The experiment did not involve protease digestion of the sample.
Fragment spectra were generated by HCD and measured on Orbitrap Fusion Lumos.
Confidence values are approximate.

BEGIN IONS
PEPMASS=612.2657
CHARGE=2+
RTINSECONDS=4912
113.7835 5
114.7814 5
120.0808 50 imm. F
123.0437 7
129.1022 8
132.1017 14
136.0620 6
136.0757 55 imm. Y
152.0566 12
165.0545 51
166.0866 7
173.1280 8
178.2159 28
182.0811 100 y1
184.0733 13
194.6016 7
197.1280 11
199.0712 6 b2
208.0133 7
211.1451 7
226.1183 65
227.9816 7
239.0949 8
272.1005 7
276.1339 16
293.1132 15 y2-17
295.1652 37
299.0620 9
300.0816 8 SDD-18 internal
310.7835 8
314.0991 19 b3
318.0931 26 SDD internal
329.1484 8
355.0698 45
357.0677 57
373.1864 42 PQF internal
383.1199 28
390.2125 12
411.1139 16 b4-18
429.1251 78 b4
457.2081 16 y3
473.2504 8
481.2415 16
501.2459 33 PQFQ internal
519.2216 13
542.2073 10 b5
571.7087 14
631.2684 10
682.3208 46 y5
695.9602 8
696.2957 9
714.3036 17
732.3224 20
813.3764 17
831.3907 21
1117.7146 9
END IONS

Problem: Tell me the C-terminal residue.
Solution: The residue is tyrosine (Y).

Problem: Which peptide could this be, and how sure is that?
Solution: [-17.0265]-QSDDLPQFQY
Match confidence: 99%
Not ruled out: -